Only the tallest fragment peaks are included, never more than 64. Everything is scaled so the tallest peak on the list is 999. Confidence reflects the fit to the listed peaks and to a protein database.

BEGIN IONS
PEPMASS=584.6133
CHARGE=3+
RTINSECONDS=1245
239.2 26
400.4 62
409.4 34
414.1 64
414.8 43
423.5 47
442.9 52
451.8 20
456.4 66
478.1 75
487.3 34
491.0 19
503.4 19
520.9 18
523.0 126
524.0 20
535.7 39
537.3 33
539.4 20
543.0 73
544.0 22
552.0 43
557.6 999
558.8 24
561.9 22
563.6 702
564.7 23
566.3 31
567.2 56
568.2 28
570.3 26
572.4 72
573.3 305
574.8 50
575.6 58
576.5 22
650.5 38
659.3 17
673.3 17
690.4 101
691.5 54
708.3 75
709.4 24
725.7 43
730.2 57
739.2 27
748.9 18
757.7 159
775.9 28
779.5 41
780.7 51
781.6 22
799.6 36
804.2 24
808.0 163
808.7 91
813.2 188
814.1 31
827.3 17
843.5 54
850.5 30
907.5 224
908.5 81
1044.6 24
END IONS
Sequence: HTNQNLHGAEM[Oxidation]NITR, firm, 99%
PTMs: oxidation on M11 | Elemental formula: C70H114N26O25S | Error: +0.7 ppm | Matched intensity: 22% | Bonds covered: 6 of 14 | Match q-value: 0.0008 | Precursor neutral mass: 1750.818 Da | Order not fixed by the main ion series: N3-L6, E10-R15
Annotation: 239.2 = b2 | 523.0 = y9++ | 690.4 = b6-H2O | 691.5 = b6-H2O isotope | 708.3 = b6 | 709.4 = b6 isotope | 757.7 = y13++ | 779.5 = y6 | 808.0 = y14++ | 850.5 = y7 | 907.5 = y8 | 908.5 = y8 isotope | 1044.6 = y9

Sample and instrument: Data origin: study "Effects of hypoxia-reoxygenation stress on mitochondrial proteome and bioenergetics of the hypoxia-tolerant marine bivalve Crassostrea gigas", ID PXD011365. Sample species: Magallana gigas. Experimental condition: material: gill mitochondria. The enzyme used for digestion was trypsin. The method of fragmentation was CID. The fragment scans are low resolution (about ±0.5 m/z).